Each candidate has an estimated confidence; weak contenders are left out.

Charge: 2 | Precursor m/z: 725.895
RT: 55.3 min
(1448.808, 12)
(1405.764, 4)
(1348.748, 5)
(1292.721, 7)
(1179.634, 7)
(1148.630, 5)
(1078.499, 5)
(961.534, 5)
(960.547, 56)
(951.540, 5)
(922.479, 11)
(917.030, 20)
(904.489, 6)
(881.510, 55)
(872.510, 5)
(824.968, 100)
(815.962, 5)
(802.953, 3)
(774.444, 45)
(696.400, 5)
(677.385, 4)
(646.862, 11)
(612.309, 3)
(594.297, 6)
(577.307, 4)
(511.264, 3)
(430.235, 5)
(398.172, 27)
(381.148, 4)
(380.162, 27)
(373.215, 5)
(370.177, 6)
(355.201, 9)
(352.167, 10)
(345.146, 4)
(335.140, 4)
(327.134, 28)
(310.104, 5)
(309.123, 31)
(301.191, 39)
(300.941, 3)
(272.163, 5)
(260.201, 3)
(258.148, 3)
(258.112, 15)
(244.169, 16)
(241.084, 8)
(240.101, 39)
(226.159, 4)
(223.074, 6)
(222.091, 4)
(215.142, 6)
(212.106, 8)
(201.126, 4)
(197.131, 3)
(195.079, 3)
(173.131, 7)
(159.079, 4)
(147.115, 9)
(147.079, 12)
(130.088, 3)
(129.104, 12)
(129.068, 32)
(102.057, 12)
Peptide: KGDFVGIDMDLLK
Estimated confidence: very likely, 90%
Chemical formula: C65H107N15O20S
Calculated monoisotopic mass: 1449.7538 Da
Backbone bonds with an ion: 4 of 12
Measured neutral mass: 1449.775 Da
Assigned peaks:
y1-NH3+: 130.09
y1+: 147.12
y2+: 260.20
y8+: 904.49
b10+: 1078.50

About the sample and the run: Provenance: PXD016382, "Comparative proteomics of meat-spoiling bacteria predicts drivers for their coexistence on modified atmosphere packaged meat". Experimental condition: material: bacterial cells; medium: meat simulation medium; time: exponential growth phase. The sample was digested using trypsin. Spectra from Q Exactive HF-X, fragmentation method HCD.